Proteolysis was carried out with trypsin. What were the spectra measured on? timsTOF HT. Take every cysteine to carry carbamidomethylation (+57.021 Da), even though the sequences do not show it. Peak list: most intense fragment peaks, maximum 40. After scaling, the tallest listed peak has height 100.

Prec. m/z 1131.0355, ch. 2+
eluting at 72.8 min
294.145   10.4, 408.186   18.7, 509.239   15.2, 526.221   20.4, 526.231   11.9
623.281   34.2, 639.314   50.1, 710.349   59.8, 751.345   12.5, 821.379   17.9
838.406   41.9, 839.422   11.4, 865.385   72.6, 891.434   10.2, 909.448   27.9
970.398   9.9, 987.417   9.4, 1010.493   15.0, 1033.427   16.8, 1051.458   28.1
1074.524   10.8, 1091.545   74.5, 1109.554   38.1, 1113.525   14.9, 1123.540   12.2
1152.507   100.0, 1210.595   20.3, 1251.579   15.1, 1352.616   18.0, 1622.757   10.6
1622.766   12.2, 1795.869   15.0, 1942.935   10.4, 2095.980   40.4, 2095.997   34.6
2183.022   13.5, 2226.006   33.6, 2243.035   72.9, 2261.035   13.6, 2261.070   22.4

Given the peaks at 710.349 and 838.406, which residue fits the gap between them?
gap=128.057; residue=glutamine (Q); residue mass=128.059

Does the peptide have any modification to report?
No modifications to list.

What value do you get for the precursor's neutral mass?
Computed: 2260.056 Da. Method: (m/z − 1.00728) × 2.

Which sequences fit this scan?
1) NADPQLAQATVTWNQNTNQF (near certain)

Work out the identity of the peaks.
y2 294.145, y3 408.186, y4 509.239, b5 526.221, y5 623.281, b6 639.314, b7 710.349, y6 751.345, b8-NH3 821.379, b8 838.406, y7 865.385, b9-H2O 891.434, b9 909.448, b10 1010.493, y8 1051.458, b11-H2O 1091.545, b11 1109.554, y9 1152.507, b12 1210.595, y10 1251.579, y11 1352.616, y14 1622.757, y17-H2O 1942.935, b19 2095.980, prec 2261.070